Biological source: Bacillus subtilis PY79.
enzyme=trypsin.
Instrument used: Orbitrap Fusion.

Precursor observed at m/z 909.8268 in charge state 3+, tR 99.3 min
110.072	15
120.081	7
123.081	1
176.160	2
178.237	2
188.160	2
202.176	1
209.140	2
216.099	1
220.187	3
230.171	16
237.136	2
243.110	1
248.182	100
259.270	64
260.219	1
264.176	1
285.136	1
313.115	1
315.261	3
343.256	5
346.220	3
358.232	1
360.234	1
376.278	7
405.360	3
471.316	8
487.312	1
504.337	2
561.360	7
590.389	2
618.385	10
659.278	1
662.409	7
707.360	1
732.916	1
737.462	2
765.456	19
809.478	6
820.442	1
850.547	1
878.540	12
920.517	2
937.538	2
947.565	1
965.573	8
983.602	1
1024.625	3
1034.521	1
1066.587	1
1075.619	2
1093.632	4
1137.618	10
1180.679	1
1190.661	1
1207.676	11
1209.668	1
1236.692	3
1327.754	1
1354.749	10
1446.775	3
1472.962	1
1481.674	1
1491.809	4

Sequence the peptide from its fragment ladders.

The precursor at m/z 909.8268, charge 3+, has a neutral mass of 2726.459 Da.

y ions: C-terminus first, starting mass water plus a proton (19.018):
y1 376.278: +357.260 = K(+229.16)
y2 504.337: +128.059 = Q
y3 561.360: +57.023 = G
y4 662.409: +101.049 = T
y5 809.478: +147.069 = F
y6 937.538: +128.060 = Q
y7 1066.587: +129.049 = E
y8 1137.618: +71.031 = A
y9 1236.692: +99.074 = V
The gap from the last y ion to the whole peptide (MH+) is 1490.77, which corresponds to unidentified residues

The b ladder begins at 1.007 (a proton) and is read from the N-terminus:
b1 343.256: +342.249 = L/I with the terminal +229.16
b2 471.316: +128.060 = Q
b3 618.385: +147.069 = F
b4 765.456: +147.071 = F
b5 878.540: +113.084 = L/I
b6 965.573: +87.033 = S
b7 1093.632: +128.059 = Q
b8 1207.676: +114.044 = N
b9 1354.749: +147.073 = F
b10 1491.809: +137.060 = H

So the match is (tmt)-IQFFLSQNFHVAEQFTGQK(tmt), and its mass works out to 2726.459 Da. The ladders do not distinguish L from I.

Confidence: confident
Interpreted peaks: 110.072 is imm H, 120.081 is imm F, 209.140 is int. HV-CO, 216.099 is int. SQ, 230.171 is cleaved tag, 237.136 is int. HV, 243.110 is int. QN, 285.136 is int. FH, 315.261 is a1, 343.256 is b1, 376.278 is y1, 471.316 is b2, 487.312 is y2-NH3, 504.337 is y2, 561.360 is y3, 590.389 is a3, 618.385 is b3, 662.409 is y4, 737.462 is a4, 765.456 is b4, 809.478 is y5, 850.547 is a5, 878.540 is b5, 920.517 is y6-NH3, 937.538 is y6, 947.565 is b6-H2O, 965.573 is b6, 1066.587 is y7, 1075.619 is b7-H2O, 1093.632 is b7, 1137.618 is y8, 1207.676 is b8, 1236.692 is y9, 1354.749 is b9, 1491.809 is b10